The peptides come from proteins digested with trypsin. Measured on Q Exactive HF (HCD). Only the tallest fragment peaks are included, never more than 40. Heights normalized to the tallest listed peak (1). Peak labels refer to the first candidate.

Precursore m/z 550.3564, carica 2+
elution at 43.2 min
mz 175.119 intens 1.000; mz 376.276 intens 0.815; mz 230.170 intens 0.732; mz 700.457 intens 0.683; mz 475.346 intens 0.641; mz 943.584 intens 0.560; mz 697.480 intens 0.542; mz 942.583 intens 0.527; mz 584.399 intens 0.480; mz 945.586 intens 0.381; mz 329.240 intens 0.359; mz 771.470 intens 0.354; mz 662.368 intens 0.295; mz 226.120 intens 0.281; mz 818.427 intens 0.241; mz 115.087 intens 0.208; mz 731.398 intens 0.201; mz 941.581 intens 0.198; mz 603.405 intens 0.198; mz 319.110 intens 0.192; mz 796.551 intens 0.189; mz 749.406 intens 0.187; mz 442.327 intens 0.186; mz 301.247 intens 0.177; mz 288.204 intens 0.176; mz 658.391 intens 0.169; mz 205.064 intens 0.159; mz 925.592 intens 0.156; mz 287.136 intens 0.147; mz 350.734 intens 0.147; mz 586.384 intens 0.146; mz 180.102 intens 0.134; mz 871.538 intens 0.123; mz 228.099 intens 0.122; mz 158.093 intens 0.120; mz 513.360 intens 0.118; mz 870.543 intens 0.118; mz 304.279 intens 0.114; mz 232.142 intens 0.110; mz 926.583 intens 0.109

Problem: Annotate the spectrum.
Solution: 158.093 -> y1-NH3; 175.119 -> y1; 230.170 -> tag ion; 287.136 -> y2-NH3; 301.247 -> a1; 329.240 -> b1; 442.327 -> b2; 513.360 -> b3; 584.399 -> b4; 658.391 -> y6; 697.480 -> b5; 771.470 -> y7; 796.551 -> b6; 925.592 -> b7

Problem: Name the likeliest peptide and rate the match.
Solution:
* (+229.16)-VLAAIVER, probability 0.99
Probable second peptide in the scan: (+229.16)-FGDLSSASAIM(+15.99)GNPQVK(+229.16) (4+, m/z 549.80): 376.276 -> y1; 475.346 -> y2; 603.405 -> y3; 662.368 -> b4; 700.457 -> y4; 749.406 -> b5